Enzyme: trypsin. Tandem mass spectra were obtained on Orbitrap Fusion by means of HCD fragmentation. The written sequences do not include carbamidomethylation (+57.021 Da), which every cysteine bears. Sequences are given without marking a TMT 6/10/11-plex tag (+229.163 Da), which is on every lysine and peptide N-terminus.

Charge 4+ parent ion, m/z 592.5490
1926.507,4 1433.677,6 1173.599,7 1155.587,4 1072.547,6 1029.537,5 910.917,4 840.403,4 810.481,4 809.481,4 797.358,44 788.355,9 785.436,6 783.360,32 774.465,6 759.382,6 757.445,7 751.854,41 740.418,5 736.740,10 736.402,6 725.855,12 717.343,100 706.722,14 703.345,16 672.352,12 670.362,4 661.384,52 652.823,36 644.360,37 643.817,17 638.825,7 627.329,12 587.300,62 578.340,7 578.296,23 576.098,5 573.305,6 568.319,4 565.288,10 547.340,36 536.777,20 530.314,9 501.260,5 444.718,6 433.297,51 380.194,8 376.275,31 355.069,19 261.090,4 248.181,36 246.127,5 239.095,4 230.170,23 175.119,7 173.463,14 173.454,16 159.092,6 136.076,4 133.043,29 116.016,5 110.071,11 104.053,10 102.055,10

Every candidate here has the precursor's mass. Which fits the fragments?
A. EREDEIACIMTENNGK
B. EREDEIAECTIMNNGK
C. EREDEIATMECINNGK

EREDEIATMECINNGK, choice C.

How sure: 98%
Annotation: 376.275 -> y1; 433.297 -> y2; 547.340 -> y3; 661.384 -> y4; 774.465 -> y5; 644.360 -> b3; 759.382 -> b4; 380.194 -> b4 2+; 444.718 -> b5 2+; 501.260 -> b6 2+; 1072.547 -> b7; 536.777 -> b7 2+; 1173.599 -> b8; 587.300 -> b8 2+; 652.823 -> b9 2+; 1433.677 -> b10; 717.343 -> b10 2+; 797.358 -> b11 2+; 910.917 -> b13 2+; 530.314 -> y3-NH3; 757.445 -> y5-NH3; 627.329 -> b3-NH3; 1155.587 -> b8-H2O; 578.296 -> b8-H2O 2+; 643.817 -> b9-H2O 2+; 788.355 -> b11-H2O 2+; 261.090 -> int ME; 102.055 -> E immonium; 104.053 -> M immonium; 133.043 -> C(cam) immonium; 230.170 -> tag ion